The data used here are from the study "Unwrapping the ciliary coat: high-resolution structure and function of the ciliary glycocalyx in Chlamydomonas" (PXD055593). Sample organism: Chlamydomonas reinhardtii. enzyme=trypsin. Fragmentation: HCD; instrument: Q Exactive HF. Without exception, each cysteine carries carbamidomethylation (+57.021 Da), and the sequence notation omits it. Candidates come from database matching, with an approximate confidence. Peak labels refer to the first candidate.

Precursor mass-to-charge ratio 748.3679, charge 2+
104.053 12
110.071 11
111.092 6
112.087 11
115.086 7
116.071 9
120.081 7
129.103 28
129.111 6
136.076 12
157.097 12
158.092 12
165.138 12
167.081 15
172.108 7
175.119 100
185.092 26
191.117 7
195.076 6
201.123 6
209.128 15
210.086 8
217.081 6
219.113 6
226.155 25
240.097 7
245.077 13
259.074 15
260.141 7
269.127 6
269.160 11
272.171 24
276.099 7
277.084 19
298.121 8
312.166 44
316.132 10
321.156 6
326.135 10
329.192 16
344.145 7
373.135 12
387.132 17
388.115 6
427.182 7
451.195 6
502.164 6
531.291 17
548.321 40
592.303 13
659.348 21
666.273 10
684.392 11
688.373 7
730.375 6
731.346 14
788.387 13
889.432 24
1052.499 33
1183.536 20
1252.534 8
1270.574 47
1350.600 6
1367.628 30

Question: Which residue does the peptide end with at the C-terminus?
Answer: Arginine, i.e. R.

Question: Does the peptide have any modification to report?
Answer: Negative.

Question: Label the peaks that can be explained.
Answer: y1 at 175.119, y6 at 659.348, y7 at 788.387, y8 at 889.432, y9 at 1052.499, y10 at 1183.536, y11 at 1270.574, y12 at 1367.628, b2 at 226.155, y1-NH3 at 158.092, y12-NH3 at 1350.600, b2-NH3 at 209.128, internal PSM-H2O at 298.121, internal PSM at 316.132, immonium M at 104.053, immonium R-NH3 at 112.087, immonium Y at 136.076

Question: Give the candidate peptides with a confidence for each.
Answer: KPSMYTEANVAER (confident, 99%)

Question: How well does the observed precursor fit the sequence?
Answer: The calculated m/z is 748.3641, so the error is +5.1 ppm.

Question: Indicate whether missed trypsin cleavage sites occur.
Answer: The peptide contains none.